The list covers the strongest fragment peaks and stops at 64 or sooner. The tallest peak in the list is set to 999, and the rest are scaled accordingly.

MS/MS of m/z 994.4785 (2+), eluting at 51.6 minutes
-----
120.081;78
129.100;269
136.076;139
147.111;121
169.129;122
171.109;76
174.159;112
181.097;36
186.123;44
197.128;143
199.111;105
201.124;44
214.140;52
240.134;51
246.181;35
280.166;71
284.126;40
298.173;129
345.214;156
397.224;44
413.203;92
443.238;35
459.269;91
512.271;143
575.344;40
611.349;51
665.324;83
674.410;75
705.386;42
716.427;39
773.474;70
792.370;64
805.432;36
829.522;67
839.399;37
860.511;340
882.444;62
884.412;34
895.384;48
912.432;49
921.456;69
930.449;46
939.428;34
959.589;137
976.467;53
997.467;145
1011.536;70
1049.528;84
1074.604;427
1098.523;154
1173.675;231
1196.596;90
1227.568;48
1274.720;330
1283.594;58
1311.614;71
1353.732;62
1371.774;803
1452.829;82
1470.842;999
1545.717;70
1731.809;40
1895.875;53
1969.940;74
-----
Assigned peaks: y1 +K (147.111), y3 +PT (345.214), y6 +FVN (705.386), y8 +TD (921.456), y10 +GA (1049.528), y11 +F (1196.596), y12 +D (1311.614), y14 +SF (1545.717), y15 +W (1731.809), y16++ +Q (930.449), b3 +KQW (443.238), b6 +SFD (792.370), b7 +F (939.428), b11 (1283.594), b2-NH3 (240.134), b4-H2O (512.271), b16-H2O++ (912.432), imm. F (120.081)
Candidate peptides:
* KQWSFDFGATDFVNPTK: secure
Error: -2.6 ppm
Cleavages seen: 10 of 16
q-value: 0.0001
Stretches of unproven order: S4-F5, G8-A9, T10-D11, F12-N14, P15-T16

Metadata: enzyme=trypsin.